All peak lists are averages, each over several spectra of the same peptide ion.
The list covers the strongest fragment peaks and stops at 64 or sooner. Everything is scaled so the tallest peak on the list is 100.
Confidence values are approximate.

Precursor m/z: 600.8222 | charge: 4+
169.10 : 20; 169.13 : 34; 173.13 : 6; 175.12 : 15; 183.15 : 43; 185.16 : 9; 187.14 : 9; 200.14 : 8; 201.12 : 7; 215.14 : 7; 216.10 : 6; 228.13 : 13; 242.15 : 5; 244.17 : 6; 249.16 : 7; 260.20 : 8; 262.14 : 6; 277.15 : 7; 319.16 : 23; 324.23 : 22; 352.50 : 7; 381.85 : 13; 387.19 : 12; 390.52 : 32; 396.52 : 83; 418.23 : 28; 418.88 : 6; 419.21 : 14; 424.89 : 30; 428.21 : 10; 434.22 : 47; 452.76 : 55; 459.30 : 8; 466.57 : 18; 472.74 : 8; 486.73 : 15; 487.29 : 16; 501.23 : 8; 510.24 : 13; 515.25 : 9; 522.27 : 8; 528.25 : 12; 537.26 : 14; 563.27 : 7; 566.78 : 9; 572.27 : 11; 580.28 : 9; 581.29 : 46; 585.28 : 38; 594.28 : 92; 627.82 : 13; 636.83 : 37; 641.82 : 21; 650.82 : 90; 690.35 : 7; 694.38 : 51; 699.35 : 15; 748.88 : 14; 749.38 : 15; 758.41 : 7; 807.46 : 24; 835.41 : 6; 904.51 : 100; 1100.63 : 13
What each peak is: 262.14 (y2); 319.16 (y3); 418.23 (y4); 581.29 (y5); 694.38 (y6); 807.46 (y7); 904.51 (y8); 452.76 (y8^2); 1100.63 (y10); 169.10 (b2); 835.41 (b9); 486.73 (b10^2); 537.26 (b11^2); 594.28 (b12^2); 396.52 (b12^3); 650.82 (b13^2); 434.22 (b13^3); 699.35 (b14^2); 466.57 (b14^3); 748.88 (b15^2); 528.25 (b11-H2O^2); 585.28 (b12-H2O^2); 641.82 (b13-H2O^2); 690.35 (b14-H2O^2); 242.15 (a3); 200.14 (int. NL-CO); 216.10 (int. TN); 228.13 (int. NL); 249.16 (int. IY-CO); 277.15 (int. IY); 324.23 (int. PLI); 487.29 (int. PLIY); 749.38 (b15^2 isotope)
Call: PATGQAHTAHTNLPVPLIYVGDK 99%
Mods: none
Molecular formula: C108H170N30O32
Theoretical neutral mass: 2399.2597 Da
Intensity explained: 69%
Order not fixed by the main ion series: P1-A2, T3-A9, D22-K23

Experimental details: Taxon: Escherichia coli. The spectra were recorded with HCD fragmentation.